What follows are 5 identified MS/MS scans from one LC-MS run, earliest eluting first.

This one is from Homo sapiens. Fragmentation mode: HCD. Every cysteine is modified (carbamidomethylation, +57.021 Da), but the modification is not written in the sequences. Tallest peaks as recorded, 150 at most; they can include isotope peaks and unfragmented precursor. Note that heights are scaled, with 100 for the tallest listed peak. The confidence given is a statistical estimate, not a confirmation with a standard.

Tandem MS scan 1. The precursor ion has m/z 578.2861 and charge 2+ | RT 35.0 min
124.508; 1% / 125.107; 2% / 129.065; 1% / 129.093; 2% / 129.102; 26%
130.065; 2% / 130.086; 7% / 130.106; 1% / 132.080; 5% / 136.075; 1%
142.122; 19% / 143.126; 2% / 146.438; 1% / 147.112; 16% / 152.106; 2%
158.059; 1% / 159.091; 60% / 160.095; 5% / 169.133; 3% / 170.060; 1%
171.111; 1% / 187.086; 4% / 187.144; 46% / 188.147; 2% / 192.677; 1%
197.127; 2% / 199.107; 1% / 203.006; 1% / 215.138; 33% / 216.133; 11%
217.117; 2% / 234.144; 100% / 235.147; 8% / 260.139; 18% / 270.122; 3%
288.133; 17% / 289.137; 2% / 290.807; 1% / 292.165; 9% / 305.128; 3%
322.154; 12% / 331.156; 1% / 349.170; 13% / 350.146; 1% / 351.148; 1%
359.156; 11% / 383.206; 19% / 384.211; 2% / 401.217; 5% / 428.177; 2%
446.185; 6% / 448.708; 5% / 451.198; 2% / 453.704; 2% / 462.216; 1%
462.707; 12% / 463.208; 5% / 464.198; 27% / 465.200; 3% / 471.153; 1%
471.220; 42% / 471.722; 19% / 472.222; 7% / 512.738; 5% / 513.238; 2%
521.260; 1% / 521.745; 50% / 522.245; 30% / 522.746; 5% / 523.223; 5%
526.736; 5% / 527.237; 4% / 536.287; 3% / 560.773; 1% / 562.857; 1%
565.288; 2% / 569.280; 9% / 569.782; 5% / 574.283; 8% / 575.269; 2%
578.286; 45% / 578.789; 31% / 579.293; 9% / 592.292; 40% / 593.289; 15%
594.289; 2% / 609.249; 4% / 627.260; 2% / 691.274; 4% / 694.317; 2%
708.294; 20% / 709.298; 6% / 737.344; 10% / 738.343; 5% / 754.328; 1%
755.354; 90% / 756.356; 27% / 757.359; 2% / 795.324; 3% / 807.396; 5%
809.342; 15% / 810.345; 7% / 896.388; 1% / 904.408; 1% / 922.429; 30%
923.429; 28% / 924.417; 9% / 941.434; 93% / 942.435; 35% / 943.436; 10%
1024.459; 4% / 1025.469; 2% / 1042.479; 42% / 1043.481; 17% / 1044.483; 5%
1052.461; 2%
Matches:
1. ITWYKDDSK	firm
Backbone bonds with an ion: 8 of 8; Source protein: Interleukin-1 receptor type 1 (IL1R1, P14778); Neutral mass: 1154.558 Da; Order not shown by the fragments: none
Marked peaks: y1 = 147.112; y2 = 234.144; y3 = 349.170; y4 = 464.198; y5 = 592.292; y6 = 755.354; y7 = 941.434; y7 2+ = 471.220; y8 = 1042.479; y8 2+ = 521.745; b2 = 215.138; b3 = 401.217; b6 = 807.396; b7 = 922.429; y1-H2O = 129.102; y1-NH3 = 130.086; y2-H2O = 216.133; y2-NH3 = 217.117; y3-H2O = 331.156; y4-H2O = 446.185; y5-H2O = 574.283; y5-NH3 = 575.269; y5-NH3 2+ = 288.133; y6-H2O = 737.344; y7-H2O 2+ = 462.216; y7-NH3 2+ = 462.707; y8-H2O 2+ = 512.738; b2-H2O = 197.127; b3-H2O = 383.206; a2 = 187.144; p-H2O 2+ = 569.280; p 2+ = 578.286; YK internal = 292.165; WY-CO internal = 322.154; WY internal = 350.146; KDD internal = 359.156; TWY internal = 451.198; TWYK internal = 579.293; imm Y = 136.075; imm W = 159.091; y1-H2O iso1 = 130.106; imm W iso1 = 160.095; a2 iso1 = 188.147; y2 iso1 = 235.147; b3-H2O iso1 = 384.211; y7-NH3 2+ iso1 = 463.208; y4 iso1 = 465.200; y7 2+ iso1 = 471.722; y7 2+ iso2 = 472.222; y8-H2O 2+ iso1 = 513.238; y8 2+ iso1 = 522.245; y8 2+ iso2 = 522.746; p-H2O 2+ iso1 = 569.782; p 2+ iso1 = 578.789; y6-H2O iso1 = 738.343; y6 iso1 = 756.356; y6 iso2 = 757.359; b7 iso1 = 923.429; y7 iso1 = 942.435; y7 iso2 = 943.436; y8 iso1 = 1043.481; y8 iso2 = 1044.483

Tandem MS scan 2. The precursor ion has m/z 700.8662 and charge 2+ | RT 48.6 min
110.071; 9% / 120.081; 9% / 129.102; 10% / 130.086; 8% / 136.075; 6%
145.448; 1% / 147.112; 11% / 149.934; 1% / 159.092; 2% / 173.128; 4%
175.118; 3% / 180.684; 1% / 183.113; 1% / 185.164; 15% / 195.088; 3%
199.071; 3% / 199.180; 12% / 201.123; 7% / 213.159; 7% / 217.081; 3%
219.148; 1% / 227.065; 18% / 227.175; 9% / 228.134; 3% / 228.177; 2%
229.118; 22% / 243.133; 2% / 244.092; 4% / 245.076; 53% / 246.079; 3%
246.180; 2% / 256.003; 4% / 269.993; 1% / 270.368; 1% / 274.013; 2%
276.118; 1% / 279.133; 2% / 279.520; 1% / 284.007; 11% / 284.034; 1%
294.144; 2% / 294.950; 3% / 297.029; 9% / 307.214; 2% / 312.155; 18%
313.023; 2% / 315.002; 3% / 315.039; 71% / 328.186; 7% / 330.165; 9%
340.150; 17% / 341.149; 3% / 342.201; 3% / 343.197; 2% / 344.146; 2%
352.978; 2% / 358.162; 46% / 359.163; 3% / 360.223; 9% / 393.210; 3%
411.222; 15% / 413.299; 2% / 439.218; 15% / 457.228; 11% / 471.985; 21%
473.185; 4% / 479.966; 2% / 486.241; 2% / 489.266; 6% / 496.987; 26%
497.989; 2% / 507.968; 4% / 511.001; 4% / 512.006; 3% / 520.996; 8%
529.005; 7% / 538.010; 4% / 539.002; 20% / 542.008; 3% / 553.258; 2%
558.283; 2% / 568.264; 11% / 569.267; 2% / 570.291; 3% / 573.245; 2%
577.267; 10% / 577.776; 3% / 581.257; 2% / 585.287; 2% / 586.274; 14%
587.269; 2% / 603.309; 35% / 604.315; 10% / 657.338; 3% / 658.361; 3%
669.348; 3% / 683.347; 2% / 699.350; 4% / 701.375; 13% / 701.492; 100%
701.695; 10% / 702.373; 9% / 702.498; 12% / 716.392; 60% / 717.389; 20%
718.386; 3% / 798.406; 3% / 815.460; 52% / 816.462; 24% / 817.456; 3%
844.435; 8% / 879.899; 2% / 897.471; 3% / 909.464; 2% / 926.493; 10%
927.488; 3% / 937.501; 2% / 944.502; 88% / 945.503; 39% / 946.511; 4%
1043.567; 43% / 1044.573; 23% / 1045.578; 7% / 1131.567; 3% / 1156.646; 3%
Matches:
1. EDIVEVINENVK	firm
Backbone bonds with an ion: 10 of 11; Source protein: Interleukin-1 receptor type 1 (IL1R1, P14778); Neutral mass: 1399.718 Da; Order not shown by the fragments: E1-D2
Marked peaks: y1 = 147.112; y2 = 246.180; y3 = 360.223; y4 = 489.266; y5 = 603.309; y6 = 716.392; y7 = 815.460; y8 = 944.502; y9 = 1043.567; y10 = 1156.646; b2 = 245.076; b3 = 358.162; b4 = 457.228; b5 = 586.274; y1-H2O = 129.102; y1-NH3 = 130.086; y3-NH3 = 343.197; y8-H2O = 926.493; b2-H2O = 227.065; b3-H2O = 340.150; b4-H2O = 439.218; b5-H2O = 568.264; a2 = 217.081; a3 = 330.165; IV-CO internal = 185.164; DI-CO internal = 201.123; IV internal = 213.159; IN internal = 228.134; DI internal = 229.118; NE internal = 244.092; DIV internal = 328.186; IVE internal = 342.201; b2 iso1 = 246.079; b3 iso1 = 359.163; b5-H2O iso1 = 569.267; y5 iso1 = 604.315; y6 iso1 = 717.389; y7 iso1 = 816.462; y8 iso1 = 945.503; y8 iso2 = 946.511; y9 iso1 = 1044.573; y9 iso2 = 1045.578

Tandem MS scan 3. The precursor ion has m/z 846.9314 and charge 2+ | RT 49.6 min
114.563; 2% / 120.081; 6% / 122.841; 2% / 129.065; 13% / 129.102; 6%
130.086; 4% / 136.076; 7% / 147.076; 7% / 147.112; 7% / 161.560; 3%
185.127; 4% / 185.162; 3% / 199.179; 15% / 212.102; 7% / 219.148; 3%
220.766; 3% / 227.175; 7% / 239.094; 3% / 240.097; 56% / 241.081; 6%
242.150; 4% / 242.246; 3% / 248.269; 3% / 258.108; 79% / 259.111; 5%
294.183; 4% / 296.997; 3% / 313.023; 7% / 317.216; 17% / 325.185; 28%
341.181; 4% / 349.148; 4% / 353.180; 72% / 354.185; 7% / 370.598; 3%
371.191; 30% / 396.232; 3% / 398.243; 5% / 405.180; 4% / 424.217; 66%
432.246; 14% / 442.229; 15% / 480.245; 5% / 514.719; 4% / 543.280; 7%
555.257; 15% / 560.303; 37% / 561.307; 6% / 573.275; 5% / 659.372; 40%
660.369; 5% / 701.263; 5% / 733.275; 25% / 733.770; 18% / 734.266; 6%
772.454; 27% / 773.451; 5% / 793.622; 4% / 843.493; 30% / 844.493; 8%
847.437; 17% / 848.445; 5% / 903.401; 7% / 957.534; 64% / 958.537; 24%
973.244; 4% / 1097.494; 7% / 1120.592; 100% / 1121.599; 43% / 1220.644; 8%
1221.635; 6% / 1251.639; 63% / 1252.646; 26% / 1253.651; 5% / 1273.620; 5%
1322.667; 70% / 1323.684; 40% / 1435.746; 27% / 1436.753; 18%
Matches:
1. EQIAMYNALVQDGIK	firm
Backbone bonds with an ion: 12 of 14; Source protein: Interleukin-1 receptor type 1 (IL1R1, P14778); Neutral mass: 1691.848 Da; Order not shown by the fragments: E1-Q2, G13-I14
Marked peaks: y1 = 147.112; y3 = 317.216; y4 = 432.246; y5 = 560.303; y6 = 659.372; y7 = 772.454; y8 = 843.493; y9 = 957.534; y10 = 1120.592; y11 = 1251.639; y12 = 1322.667; y13 = 1435.746; b2 = 258.108; b3 = 371.191; b4 = 442.229; b5 = 573.275; y1-H2O = 129.102; y1-NH3 = 130.086; y5-NH3 = 543.280; b2-H2O = 240.097; b2-NH3 = 241.081; b3-H2O = 353.180; b4-H2O = 424.217; b5-H2O = 555.257; b8-H2O = 903.401; IA internal = 185.127; QI internal = 242.150; YNA internal = 349.148; imm Y = 136.076; b2 iso1 = 259.111; b3-H2O iso1 = 354.185; y5 iso1 = 561.307; y6 iso1 = 660.369; y7 iso1 = 773.451; y8 iso1 = 844.493; y9 iso1 = 958.537; y10 iso1 = 1121.599; y11 iso1 = 1252.646; y11 iso2 = 1253.651; y13 iso1 = 1436.753

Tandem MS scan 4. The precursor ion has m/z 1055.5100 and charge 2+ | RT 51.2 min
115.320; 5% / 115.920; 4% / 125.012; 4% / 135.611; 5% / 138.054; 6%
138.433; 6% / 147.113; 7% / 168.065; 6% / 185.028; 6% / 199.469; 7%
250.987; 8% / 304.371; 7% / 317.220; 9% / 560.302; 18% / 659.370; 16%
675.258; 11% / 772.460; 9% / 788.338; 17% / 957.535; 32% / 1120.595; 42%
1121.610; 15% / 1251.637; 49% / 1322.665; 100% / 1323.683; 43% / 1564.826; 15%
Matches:
1. GGSSEEQIAMYNALVQDGIK	firm
Backbone bonds with an ion: 10 of 19; Source protein: Interleukin-1 receptor type 1 (IL1R1, P14778); Neutral mass: 2109.005 Da; Order not shown by the fragments: G1-Q7, N12-A13, Q16-D17, G18-I19
Marked peaks: y1 = 147.113; y3 = 317.220; y5 = 560.302; y6 = 659.370; y7 = 772.460; y9 = 957.535; y10 = 1120.595; y11 = 1251.637; y12 = 1322.665; b7 = 675.258; b8 = 788.338

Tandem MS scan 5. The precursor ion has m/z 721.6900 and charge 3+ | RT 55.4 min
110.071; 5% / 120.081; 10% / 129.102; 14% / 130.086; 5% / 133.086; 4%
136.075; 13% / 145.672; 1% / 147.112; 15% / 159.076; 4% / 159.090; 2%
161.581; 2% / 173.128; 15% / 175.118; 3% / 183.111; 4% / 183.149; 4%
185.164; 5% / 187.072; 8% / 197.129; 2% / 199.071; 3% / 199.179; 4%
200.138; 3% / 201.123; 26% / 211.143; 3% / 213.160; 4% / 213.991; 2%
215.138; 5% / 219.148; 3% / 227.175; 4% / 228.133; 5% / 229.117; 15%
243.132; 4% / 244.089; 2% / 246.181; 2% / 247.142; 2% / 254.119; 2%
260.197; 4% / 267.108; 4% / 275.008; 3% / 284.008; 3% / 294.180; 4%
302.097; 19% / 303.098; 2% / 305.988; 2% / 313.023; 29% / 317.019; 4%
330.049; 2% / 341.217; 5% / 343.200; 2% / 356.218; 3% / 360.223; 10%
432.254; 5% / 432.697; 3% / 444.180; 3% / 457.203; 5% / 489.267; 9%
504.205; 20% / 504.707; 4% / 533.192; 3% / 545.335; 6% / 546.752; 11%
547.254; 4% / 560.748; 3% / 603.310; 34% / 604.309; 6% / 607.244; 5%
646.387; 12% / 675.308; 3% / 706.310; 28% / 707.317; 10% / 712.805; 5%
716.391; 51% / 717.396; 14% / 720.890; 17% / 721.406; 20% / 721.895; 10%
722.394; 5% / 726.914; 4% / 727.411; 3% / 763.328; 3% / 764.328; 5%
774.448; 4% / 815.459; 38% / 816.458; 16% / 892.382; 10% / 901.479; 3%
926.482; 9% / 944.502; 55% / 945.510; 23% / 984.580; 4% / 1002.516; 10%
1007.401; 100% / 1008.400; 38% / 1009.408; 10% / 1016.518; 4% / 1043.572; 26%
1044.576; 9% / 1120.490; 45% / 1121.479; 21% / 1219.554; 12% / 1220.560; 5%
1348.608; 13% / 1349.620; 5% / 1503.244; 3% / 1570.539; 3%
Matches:
1. GRDDYVGEDIVEVINENVK	firm
Backbone bonds with an ion: 15 of 18; Source protein: Interleukin-1 receptor type 1 (IL1R1, P14778); Neutral mass: 2162.048 Da; Order not shown by the fragments: G1-D4
Marked peaks: y1 = 147.112; y2 = 246.181; y3 = 360.223; y4 = 489.267; y5 = 603.310; y6 = 716.391; y7 = 815.459; y8 = 944.502; y9 = 1043.572; b4 = 444.180; b5 = 607.244; b6 = 706.310; b7 = 763.328; b8 = 892.382; b9 = 1007.401; b9 2+ = 504.205; b10 = 1120.490; b10 2+ = 560.748; b11 = 1219.554; b12 = 1348.608; y1-H2O = 129.102; y1-NH3 = 130.086; y3-NH3 = 343.200; y8-H2O = 926.482; GE-CO internal = 159.076; IV-CO internal = 185.164; GE internal = 187.072; IN-CO internal = 200.138; DI-CO internal = 201.123; IV internal = 213.160; IN internal = 228.133; DI internal = 229.117; GED internal = 302.097; NENV internal = 457.203; imm Y = 136.075; GED internal iso1 = 303.098; b9 2+ iso1 = 504.707; y5 iso1 = 604.309; b6 iso1 = 707.317; y6 iso1 = 717.396; y7 iso1 = 816.458; y8 iso1 = 945.510; b9 iso1 = 1008.400; b9 iso2 = 1009.408; y9 iso1 = 1044.576; b11 iso1 = 1220.560; b12 iso1 = 1349.620